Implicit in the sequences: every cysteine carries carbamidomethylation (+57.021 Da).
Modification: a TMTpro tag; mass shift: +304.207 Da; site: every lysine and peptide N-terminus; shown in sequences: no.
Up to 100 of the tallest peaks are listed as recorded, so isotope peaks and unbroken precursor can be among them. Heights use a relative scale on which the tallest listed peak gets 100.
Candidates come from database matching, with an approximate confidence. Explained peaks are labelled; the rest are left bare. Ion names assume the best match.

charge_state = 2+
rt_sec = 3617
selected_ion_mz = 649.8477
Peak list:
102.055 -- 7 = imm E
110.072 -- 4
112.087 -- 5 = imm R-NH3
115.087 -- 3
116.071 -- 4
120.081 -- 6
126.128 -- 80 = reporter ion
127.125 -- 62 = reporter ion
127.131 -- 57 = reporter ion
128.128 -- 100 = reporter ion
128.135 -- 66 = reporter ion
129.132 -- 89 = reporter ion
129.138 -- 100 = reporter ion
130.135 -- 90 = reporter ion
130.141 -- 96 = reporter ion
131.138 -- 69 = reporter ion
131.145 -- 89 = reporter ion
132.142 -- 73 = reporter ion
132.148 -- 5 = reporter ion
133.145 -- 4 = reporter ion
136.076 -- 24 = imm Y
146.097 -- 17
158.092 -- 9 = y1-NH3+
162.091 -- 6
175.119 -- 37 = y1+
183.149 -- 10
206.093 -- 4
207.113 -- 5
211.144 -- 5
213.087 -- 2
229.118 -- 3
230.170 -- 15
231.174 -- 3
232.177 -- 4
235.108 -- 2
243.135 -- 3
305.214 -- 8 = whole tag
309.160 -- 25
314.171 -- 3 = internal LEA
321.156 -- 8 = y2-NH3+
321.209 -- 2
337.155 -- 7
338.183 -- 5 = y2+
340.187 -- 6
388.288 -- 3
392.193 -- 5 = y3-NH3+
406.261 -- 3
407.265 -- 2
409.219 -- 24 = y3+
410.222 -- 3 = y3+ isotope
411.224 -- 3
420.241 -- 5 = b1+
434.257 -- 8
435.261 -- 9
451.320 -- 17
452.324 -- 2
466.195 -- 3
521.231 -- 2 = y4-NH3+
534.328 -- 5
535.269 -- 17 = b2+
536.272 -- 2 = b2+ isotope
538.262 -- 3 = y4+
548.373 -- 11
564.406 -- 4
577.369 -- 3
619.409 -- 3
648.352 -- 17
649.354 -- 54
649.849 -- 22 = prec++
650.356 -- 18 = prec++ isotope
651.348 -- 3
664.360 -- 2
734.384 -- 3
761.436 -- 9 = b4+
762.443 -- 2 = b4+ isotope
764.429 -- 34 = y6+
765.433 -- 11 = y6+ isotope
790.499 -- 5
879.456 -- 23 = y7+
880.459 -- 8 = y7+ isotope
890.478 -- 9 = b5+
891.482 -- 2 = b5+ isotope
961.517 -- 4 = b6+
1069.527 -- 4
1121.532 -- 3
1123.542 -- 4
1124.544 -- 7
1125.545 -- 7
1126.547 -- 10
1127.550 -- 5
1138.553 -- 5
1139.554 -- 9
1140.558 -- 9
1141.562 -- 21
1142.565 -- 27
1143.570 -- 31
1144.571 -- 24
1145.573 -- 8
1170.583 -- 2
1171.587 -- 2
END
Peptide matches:
* DDILEAYR: 0.99
Bond coverage: 6 of 7; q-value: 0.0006; Observed mass: 1297.681 Da

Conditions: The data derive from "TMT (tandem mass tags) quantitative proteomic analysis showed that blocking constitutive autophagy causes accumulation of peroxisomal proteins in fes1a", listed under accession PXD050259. The sample material stems from Arabidopsis thaliana. Recorded for this sample: material: seedlings; medium: MS solid medium. Proteins were cut into peptides with trypsin. The spectra come from Q Exactive HF, and fragmentation was by HCD.